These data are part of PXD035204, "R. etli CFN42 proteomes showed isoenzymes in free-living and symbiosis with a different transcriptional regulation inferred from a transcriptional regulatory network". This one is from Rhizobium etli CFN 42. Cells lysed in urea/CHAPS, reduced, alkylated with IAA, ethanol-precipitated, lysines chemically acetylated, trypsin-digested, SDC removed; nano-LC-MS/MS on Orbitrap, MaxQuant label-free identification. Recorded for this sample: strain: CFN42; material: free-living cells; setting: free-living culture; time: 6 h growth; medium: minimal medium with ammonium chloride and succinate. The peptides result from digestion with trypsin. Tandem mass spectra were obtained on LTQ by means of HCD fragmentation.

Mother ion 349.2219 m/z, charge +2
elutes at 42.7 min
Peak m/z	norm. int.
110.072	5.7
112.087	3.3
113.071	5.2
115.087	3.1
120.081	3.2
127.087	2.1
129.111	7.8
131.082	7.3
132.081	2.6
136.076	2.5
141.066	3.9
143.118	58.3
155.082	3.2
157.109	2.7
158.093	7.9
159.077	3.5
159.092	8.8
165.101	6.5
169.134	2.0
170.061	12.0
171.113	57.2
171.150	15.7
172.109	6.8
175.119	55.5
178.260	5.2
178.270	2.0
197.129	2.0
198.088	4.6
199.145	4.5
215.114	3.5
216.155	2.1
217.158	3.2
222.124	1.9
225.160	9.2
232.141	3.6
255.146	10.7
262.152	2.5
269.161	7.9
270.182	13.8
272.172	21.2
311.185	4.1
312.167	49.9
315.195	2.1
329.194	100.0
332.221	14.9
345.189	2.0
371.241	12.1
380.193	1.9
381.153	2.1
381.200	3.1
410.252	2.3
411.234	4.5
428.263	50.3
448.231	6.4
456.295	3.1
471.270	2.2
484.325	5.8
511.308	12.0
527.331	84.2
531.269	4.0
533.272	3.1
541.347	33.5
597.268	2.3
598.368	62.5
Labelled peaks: 175.119 y1 | 232.141 y2 | 329.194 y3 | 428.263 y4 | 527.331 y5 | 598.368 y6 | 171.113 b2 | 270.182 b3 | 157.109 y1-H2O | 158.093 y1-NH3 | 215.114 y2-NH3 | 311.185 y3-H2O | 312.167 y3-NH3 | 410.252 y4-H2O | 411.234 y4-NH3 | 143.118 a2 | 127.087 int PG-CO | 155.082 int PG | 169.134 int VP-CO | 171.150 int VV-CO | 197.129 int VP | 199.145 int VV | 112.087 imm. R-NH3
Rank 1: VAVVPGR (confidence 99%)
Elemental formula: C31H56N10O8
Theoretical neutral mass: 696.4283 Da
Error: +1.4 ppm
Matched intensity: 70%
Bonds covered: 6 of 6
Measured neutral mass: 696.429 Da